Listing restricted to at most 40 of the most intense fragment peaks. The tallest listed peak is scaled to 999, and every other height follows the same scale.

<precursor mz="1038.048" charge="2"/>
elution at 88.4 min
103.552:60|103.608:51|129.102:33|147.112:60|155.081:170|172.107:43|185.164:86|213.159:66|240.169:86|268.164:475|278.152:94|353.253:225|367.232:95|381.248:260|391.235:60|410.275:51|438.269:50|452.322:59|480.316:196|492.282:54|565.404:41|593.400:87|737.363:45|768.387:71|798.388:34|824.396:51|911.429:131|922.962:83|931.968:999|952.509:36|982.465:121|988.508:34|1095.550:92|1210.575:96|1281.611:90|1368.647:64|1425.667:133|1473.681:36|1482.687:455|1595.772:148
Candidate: VLPGLIGGSADLASSNMTLMK (confidence 99%)
Formula: C89H155N23O29S2; Explained intensity: 87%; Backbone bonds with an ion: 18 of 20; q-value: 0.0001
Assignments:
129.102  y1-18
147.112  y1
155.081  PG internal
185.164  a2
213.159  b2
268.164  LPG internal
278.152  y2
367.232  b4
381.248  LPGL internal
391.235  y3
438.269  PGLIG internal
452.322  a5
480.316  b5
492.282  y4
565.404  a6
593.400  b6
737.363  y6
798.388  y16^2+
824.396  y7
911.429  y8
922.962  y19-18^2+
931.968  y19^2+
982.465  y9
988.508  y20^2+
1095.550  y10
1210.575  y11
1281.611  y12
1368.647  y13
1425.667  y14
1482.687  y15
1595.772  y16

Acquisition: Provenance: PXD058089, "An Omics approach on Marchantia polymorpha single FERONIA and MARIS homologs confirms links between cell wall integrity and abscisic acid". The sample under study is from Marchantia polymorpha. The sample: run type: fraction series; material: thallus with rhizoids; pooled conditions: Tak-1, Tak-2, Mpfer-1, Mpmri-1; extract: strong cation exchange fractionation; fraction: SCX fraction 7. Digestion protease: trypsin. Spectra were acquired by HCD fragmentation; the instrument was Q Exactive Plus.